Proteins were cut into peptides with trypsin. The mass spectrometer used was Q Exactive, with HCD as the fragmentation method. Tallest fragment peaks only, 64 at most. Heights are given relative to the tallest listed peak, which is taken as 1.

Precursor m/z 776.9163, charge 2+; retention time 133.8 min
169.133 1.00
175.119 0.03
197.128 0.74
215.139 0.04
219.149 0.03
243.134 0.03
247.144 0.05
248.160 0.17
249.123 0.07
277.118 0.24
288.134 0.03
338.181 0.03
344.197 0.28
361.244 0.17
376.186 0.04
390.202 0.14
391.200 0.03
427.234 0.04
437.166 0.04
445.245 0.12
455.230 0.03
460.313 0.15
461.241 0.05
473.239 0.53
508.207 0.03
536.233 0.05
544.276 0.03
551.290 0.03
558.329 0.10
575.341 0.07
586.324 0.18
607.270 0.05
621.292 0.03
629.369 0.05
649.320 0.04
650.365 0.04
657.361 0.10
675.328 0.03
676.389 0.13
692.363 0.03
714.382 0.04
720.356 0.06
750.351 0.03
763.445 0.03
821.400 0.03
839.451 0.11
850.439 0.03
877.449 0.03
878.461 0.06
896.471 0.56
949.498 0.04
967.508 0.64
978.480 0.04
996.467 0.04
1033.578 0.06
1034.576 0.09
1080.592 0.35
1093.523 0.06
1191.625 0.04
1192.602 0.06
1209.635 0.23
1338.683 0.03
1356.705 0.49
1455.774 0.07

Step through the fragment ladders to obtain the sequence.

Taking the precursor at m/z 776.9163 with its charge of 2+, we get a neutral mass of 1551.818 Da.

y series from the C-terminal end, starting value H2O + H+ (19.018):
y2 248.160: +229.142 = a gap (could be K + T, in either order)
y3 361.244: +113.084 = L/I
y4 460.313: +99.069 = V
y5 575.341: +115.028 = D
y6 676.389: +101.048 = T
y7 839.451: +163.062 = Y
y8 896.471: +57.020 = G
y9 967.508: +71.037 = A
y10 1080.592: +113.084 = L/I
y11 1209.635: +129.043 = E
y12 1356.705: +147.070 = F
y13 1455.774: +99.069 = V
From the final y ion to the full peptide (MH+): 97.05 = P

b series, reading in from the N-terminus, initial value a proton (1.007):
b2 197.128: +196.121 = a gap (could be P + V, in either order)
b3 344.197: +147.069 = F
b4 473.239: +129.042 = E
b5 586.324: +113.085 = L/I
b6 657.361: +71.037 = A
b7 714.382: +57.021 = G
b8 877.449: +163.067 = Y
b10 1093.523: +216.074 = a gap (could be D + T, or E + S, in either order)

These singly charged ions give only part of the sequence: PVFELAGYTDVL[229.142]. Mass does not tell L from I, so L stands for either.

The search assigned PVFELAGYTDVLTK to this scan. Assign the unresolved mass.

229.142 Da is TK, whose residues add up to 229.143.
The peptide's calculated mass is 1551.818 Da.

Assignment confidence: very strong
Fragment assignments: y2 = 248.160 | y3 = 361.244 | y4 = 460.313 | y5 = 575.341 | y6 = 676.389 | y7 = 839.451 | y8 = 896.471 | y9 = 967.508 | y10 = 1080.592 | y11 = 1209.635 | y12 = 1356.705 | y13 = 1455.774 | b2 = 197.128 | b3 = 344.197 | b4 = 473.239 | b5 = 586.324 | b6 = 657.361 | b7 = 714.382 | b8 = 877.449 | b10 = 1093.523 | y8-18 = 878.461 | y9-18 = 949.498 | y11-18 = 1191.625 | y12-18 = 1338.683 | b4-18 = 455.230 | a2 = 169.133 | a4 = 445.245 | a5 = 558.329 | a6 = 629.369 | internal LT = 215.139 | internal VF-28 = 219.149 | internal EL = 243.134 | internal VF = 247.144 | internal FE-28 = 249.123 | internal FE = 277.118 | internal VFE = 376.186 | internal FEL = 390.202 | internal GYTD = 437.166 | internal FELA = 461.241